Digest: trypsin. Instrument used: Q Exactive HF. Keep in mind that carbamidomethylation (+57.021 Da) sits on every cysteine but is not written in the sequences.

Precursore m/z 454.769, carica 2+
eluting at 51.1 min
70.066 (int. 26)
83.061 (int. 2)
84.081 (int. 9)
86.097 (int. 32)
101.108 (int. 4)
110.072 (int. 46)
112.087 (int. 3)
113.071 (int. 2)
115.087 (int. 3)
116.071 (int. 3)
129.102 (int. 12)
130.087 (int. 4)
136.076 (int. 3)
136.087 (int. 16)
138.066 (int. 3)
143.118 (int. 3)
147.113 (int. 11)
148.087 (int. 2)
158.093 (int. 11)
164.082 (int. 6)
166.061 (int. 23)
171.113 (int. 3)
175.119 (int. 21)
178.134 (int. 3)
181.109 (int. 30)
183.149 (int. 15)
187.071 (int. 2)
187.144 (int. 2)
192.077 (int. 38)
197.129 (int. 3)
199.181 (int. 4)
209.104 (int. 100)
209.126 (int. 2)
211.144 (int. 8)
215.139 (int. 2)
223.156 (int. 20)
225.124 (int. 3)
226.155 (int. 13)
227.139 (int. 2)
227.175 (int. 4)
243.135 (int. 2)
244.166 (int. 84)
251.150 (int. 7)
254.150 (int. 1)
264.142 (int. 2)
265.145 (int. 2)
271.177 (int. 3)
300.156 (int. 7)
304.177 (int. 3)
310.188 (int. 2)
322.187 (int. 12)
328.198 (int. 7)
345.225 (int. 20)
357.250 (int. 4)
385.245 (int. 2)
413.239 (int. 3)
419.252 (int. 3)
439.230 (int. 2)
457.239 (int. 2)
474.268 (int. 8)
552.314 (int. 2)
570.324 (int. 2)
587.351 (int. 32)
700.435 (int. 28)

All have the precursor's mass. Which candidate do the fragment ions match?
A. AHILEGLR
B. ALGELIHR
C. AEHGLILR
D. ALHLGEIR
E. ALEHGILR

The answer is A.

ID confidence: 99%
Interpreted peaks: 209.104 b2, 110.072 immonium H, 86.097 immonium L/I, 587.351 y5, 181.109 a2, 700.435 y6, 175.119 y1, 345.225 y3, 223.156 internal HI-CO, 322.187 b3, 158.093 y1-NH3, 474.268 y4, 300.156 internal LEG, 251.150 internal HI, 328.198 y3-NH3, 227.175 internal IL, 199.181 internal IL-CO, 112.087 immonium R-NH3, 419.252 y7++, 271.177 y2-NH3, 143.118 internal GL-CO, 225.124 internal LE-H2O, 304.177 b3-H2O, 413.239 internal ILEG, 171.113 internal GL, 457.239 y4-NH3, 215.139 internal LE-CO, 570.324 y5-NH3, 243.135 internal LE, 187.071 internal EG